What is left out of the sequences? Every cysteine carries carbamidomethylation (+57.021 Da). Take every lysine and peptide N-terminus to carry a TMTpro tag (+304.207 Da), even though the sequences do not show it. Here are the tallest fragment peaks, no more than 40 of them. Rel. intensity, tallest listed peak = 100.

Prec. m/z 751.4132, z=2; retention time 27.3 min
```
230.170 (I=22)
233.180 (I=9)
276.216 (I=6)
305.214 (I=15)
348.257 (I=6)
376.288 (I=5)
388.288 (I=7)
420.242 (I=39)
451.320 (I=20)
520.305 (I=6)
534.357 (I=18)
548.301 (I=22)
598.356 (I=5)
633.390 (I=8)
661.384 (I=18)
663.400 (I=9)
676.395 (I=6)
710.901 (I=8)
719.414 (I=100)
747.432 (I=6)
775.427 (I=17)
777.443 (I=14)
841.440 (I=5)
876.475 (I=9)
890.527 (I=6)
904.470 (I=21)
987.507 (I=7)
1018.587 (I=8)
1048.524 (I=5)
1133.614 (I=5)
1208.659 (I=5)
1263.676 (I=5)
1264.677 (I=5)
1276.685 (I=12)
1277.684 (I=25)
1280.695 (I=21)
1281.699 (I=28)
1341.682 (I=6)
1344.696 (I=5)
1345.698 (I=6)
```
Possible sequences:
- DQLNEM(+15.99)K, 99%
Molecular formula: C51[13C]14H110N12[15N]4O21S
Error: +1.0 ppm
Intensity explained: 64%
Bond coverage: 6 of 6
Source protein: Microtubule-actin cross-linking factor 1, isoforms 6/7 (MACF1, O94854)
Protein positions: 2278-2284
Stretches of unproven order: none
What each peak is:
- 719.41: prec-CH4SO++
- 420.24: b(1)
- 548.30: b(2)
- 904.47: b(5)
- 451.32: y(1)
- 534.36: y(2)-CH4SO
- 661.38: b(3)
- 775.43: b(4)
- 305.21: whole tag
- 777.44: y(4)-CH4SO
- 876.48: a(5)
- 663.40: y(3)-CH4SO
- 633.39: a(3)
- 1018.59: y(6)-CH4SO
- 987.51: b(6)-CH4SO
- 890.53: y(5)-CH4SO
- 520.31: a(2)
- 747.43: a(4)
- 841.44: y(4)
- 598.36: y(2)

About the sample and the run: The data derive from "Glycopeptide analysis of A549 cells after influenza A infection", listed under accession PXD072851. The sample: organism: Homo sapiens; influenza A virus; strain: A549; material: cells; fraction: F13. Protease for the digest: trypsin. These are HCD spectra.